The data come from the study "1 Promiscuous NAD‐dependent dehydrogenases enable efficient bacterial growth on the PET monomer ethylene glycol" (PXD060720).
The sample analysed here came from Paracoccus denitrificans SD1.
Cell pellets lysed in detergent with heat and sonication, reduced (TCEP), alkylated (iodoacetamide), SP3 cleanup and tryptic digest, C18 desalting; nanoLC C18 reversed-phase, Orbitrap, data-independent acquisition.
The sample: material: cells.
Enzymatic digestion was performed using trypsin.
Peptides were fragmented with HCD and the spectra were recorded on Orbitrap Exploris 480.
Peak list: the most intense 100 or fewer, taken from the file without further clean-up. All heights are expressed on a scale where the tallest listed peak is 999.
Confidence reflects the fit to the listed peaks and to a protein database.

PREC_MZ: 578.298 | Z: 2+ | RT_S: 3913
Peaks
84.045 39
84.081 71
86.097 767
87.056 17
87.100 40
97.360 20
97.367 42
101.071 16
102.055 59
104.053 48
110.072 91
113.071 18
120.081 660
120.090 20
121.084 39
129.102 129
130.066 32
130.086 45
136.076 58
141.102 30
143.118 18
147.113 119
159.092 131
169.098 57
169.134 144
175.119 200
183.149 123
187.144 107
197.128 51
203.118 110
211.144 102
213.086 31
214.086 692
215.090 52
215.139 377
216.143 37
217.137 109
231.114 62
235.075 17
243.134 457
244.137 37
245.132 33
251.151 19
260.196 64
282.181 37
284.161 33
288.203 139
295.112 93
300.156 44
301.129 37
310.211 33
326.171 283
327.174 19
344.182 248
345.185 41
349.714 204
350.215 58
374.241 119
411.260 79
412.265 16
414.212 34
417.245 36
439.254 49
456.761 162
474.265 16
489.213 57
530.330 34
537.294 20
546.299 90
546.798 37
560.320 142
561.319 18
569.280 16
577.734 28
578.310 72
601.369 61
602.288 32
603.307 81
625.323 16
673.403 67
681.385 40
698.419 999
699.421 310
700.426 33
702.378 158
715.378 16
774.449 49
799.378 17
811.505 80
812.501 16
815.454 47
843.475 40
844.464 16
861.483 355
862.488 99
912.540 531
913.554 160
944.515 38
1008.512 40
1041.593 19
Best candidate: FM(ox)STLWNLK
Probability correct: 0.99
Calculated monoisotopic mass: 1154.5794 Da
Protein match: Large ribosomal subunit protein bL25 (rplY, A1B9E9)
Organism: Paracoccus denitrificans
Neutral mass: 1154.581 Da
Stretches of unproven order: none
Assigned peaks: 84.081 [imm K-NH3], 86.097 [imm L/I], 87.056 [imm N], 87.100 [imm L/I isotope], 104.053 [imm M], 120.081 [imm F], 121.084 [imm F isotope], 129.102 [y1-H2O+], 130.086 [y1-NH3+], 147.113 [y1+], 159.092 [imm W], 231.114 [b2-CH4SO+], 260.196 [y2+], 295.112 [b2+], 374.241 [y3+], 414.212 [internal-LWN], 546.299 [precursor-CH4SO++], 546.798 [precursor-CH4SO++ isotope], 560.320 [y4+], 561.319 [y4+ isotope], 673.403 [y5+], 774.449 [y6+], 843.475 [y7-H2O+], 844.464 [y7-NH3+], 861.483 [y7+], 862.488 [y7+ isotope], 944.515 [y8-CH4SO+], 1008.512 [y8+]
Apparently also in the isolation window: LETLPAIIER/2 at m/z 577.84, with 175.119 [y1+], 243.134 [b2+], 344.182 [b3+], 417.245 [y3+], 530.330 [y4+], 601.369 [y5+], 698.419 [y6+], 811.505 [y7+], 1041.593 [y9+]